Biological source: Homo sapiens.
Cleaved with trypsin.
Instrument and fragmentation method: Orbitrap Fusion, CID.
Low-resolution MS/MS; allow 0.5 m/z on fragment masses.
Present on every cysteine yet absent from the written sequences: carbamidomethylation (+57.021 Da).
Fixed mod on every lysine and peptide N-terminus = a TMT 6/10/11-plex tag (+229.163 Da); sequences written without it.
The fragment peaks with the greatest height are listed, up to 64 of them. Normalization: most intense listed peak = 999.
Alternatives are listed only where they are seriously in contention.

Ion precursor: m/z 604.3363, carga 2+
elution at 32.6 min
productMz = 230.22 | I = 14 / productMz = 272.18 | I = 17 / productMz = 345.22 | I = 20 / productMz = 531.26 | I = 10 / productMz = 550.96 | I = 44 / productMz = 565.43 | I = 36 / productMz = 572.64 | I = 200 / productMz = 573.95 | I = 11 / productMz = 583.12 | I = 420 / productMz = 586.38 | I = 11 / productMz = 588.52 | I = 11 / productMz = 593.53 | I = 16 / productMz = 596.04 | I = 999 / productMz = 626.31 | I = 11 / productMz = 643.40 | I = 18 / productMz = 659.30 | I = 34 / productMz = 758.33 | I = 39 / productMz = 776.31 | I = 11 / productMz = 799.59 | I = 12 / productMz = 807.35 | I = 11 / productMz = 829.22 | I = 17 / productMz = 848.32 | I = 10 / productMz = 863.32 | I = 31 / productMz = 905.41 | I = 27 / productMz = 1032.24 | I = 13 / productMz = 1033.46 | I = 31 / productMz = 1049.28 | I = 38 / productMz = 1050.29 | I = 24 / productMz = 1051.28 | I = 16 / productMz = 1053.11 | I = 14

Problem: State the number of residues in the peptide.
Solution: The peptide is 8 residues long.

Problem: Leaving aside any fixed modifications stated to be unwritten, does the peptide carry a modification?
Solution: No modifications to list.

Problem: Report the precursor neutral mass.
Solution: 1206.658 Da, obtained as 2 × (m/z − 1.00728).

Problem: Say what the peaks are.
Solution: 863.32 (y7) | 659.30 (b4) | 758.33 (b5) | 905.41 (b6) | 1033.46 (b7)

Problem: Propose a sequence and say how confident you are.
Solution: DSVQVFQR
Match confidence: 0.99
Competing matches: none

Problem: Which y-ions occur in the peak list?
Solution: y7.

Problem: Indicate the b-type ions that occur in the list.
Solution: b4, b5, b6 and b7.